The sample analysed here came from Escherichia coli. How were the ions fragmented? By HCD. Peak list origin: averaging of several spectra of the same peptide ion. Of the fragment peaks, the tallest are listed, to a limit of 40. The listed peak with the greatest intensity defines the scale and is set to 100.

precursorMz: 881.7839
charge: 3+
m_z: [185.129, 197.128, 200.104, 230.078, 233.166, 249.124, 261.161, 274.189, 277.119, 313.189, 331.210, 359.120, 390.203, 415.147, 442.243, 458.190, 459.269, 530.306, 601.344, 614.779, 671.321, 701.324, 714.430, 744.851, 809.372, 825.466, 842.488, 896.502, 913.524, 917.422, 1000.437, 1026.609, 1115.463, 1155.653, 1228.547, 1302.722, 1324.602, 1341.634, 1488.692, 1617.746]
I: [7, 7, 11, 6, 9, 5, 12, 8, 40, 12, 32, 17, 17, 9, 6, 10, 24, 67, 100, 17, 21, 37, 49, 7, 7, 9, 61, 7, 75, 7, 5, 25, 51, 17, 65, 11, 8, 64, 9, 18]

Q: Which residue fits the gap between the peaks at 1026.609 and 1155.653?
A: Gap: 129.044 | Match: glutamate (E) | Residue mass: 129.043

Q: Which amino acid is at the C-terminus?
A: Arginine, i.e. R.

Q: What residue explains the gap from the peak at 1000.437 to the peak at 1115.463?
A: Peak-to-peak difference 115.026; matches aspartate (D), residue mass 115.027.

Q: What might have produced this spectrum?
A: (carb)-GEEVSRPSDDILFEIAQLAAQGVR - 0.99

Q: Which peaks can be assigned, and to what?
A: [(185.13, "internal-IA"), (200.10, "internal-AQ"), (230.08, "b2"), (233.17, "internal-LF-CO"), (249.12, "internal-FE-CO"), (261.16, "internal-LF"), (274.19, "y2"), (277.12, "internal-FE"), (313.19, "internal-IAQ"), (331.21, "y3"), (359.12, "b3"), (390.20, "internal-LFE"), (415.15, "internal-PSDD"), (442.24, "y4-NH3"), (458.19, "b4"), (459.27, "y4"), (530.31, "y5"), (601.34, "y6"), (614.78, "b11²⁺"), (671.32, "b12²⁺"), (701.32, "b6"), (714.43, "y7"), (744.85, "b13²⁺"), (809.37, "b14²⁺"), (825.47, "y8-NH3"), (842.49, "y8"), (896.50, "y9-NH3"), (913.52, "y9"), (1000.44, "b9"), (1026.61, "y10"), (1115.46, "b10"), (1155.65, "y11"), (1228.55, "b11"), (1302.72, "y12"), (1324.60, "b12-NH3"), (1341.63, "b12"), (1488.69, "b13"), (1617.75, "b14")]

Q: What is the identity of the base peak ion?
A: That's y6 at m/z 601.344, in other words the last 6 residues (AAQGVR), charge 1+.

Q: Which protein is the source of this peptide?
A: tRNA-2-methylthio-N(6)-dimethylallyladenosine synthase (miaB, P0AEI1), residues 171 to 194.

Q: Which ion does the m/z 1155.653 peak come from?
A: m/z 1155.653 is y11: the last 11 residues (EIAQLAAQGVR), charge 1+.

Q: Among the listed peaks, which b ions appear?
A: b2, b3, b4, b6, b9, b10, b11, b12, b13 and b14.